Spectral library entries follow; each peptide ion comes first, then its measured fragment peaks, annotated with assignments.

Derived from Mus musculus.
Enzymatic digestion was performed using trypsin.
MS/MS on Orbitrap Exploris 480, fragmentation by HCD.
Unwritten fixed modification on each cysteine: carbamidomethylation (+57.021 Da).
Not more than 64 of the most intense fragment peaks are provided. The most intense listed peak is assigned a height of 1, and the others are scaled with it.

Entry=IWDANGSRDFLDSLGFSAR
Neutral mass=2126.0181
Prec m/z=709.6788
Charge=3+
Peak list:
110.071(0.18); 113.107(0.06); 120.081(0.48) (immonium F); 129.102(0.11); 130.065(0.07)
132.081(0.09); 136.076(0.10); 141.102(0.62); 147.113(0.08); 158.093(0.05) (y1-NH3)
159.091(0.26) (immonium W); 175.119(0.21) (y1); 187.087(0.10); 201.123(0.07) (SL internal); 215.139(0.05)
217.136(0.14); 219.150(0.05); 233.164(0.30) (FL-CO internal); 245.131(0.06); 247.144(0.08)
261.159(0.15) (FL internal); 272.175(0.30) (a2); 285.086(0.05); 300.171(0.12) (b2); 302.112(0.06) (WD internal)
347.228(0.06); 415.197(0.08) (b3); 480.258(0.06) (y4); 537.278(0.29) (y5); 572.329(0.06)
587.598(0.07); 611.276(0.08); 650.362(0.08) (y6); 691.989(0.11); 700.381(0.06)
701.454(0.05); 716.294(0.05); 737.393(0.41) (y7); 764.380(0.11) (y14²⁺); 801.435(0.11)
812.880(0.06); 821.402(0.18) (y15²⁺); 830.501(0.13); 848.412(0.07) (y16-NH3²⁺); 852.420(0.18) (y8)
856.922(0.47) (y16²⁺); 875.412(0.08); 905.428(0.10) (y17-H2O²⁺); 905.924(0.13) (y17-NH3²⁺); 914.435(1.00) (y17²⁺)
929.571(0.07); 965.502(0.06) (y9); 976.445(0.08); 998.963(0.07) (y18-NH3²⁺); 1007.475(0.38) (y18²⁺)
1030.615(0.12); 1037.473(0.07); 1059.534(0.08); 1091.473(0.14); 1112.570(0.07) (y10)
1159.656(0.16); 1172.608(0.05); 1227.602(0.06) (y11); 1277.557(0.06)
ID confidence: 0.99